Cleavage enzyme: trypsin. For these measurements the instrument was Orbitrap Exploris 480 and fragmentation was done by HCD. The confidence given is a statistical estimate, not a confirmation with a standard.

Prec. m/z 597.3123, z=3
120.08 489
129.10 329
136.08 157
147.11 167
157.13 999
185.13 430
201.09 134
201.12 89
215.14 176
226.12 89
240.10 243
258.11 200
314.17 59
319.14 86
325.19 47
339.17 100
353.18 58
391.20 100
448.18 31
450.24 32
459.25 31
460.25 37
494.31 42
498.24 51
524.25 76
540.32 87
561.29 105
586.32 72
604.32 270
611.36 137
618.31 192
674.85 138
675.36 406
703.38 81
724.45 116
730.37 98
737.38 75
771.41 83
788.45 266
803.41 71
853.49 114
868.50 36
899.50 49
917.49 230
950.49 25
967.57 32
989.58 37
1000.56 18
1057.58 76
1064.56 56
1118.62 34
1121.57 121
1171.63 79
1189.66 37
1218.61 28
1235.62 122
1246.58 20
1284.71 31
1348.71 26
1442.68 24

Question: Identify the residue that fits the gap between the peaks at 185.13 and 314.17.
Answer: Subtraction gives 129.04, which matches the residue mass of glutamate (E) (129.04).

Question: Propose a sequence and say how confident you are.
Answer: ALEQLNGFELAGRPM[Oxidation]K, secure, 99%

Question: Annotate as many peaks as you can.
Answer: 120.08 -> F immonium | 129.10 -> y1-H2O | 147.11 -> y1 | 157.13 -> a2 | 185.13 -> b2 | 240.10 -> int. EQ-H2O | 258.11 -> int. EQ | 314.17 -> b3 | 319.14 -> int. NGF | 391.20 -> y3 | 448.18 -> int. NGFE | 450.24 -> y8-H2O^2+ | 459.25 -> y8^2+ | 540.32 -> y5-CH4SO | 561.29 -> y10^2+ | 586.32 -> y11-CH4SO^2+ | 604.32 -> y5 | 611.36 -> y6-CH4SO | 618.31 -> y11^2+ | 674.85 -> y12^2+ | 675.36 -> y6 | 724.45 -> y7-CH4SO | 730.37 -> y13-NH3^2+ | 771.41 -> y14-CH4SO^2+ | 788.45 -> y7 | 803.41 -> y14^2+ | 853.49 -> y8-CH4SO | 917.49 -> y8 | 1000.56 -> y9-CH4SO | 1057.58 -> y10-CH4SO | 1064.56 -> y9 | 1121.57 -> y10 | 1171.63 -> y11-CH4SO | 1235.62 -> y11 | 1284.71 -> y12-CH4SO | 1348.71 -> y12

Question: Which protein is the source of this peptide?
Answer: RNA-binding protein 39 (RBM39, Q14498), residues 307 to 322.

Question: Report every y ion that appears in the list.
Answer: y1, y3, y5, y6, y7, y8, y9, y10, y11, y12 and y14.

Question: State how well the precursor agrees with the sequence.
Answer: From the calculated m/z, 597.3137, an error of -2.3 ppm follows.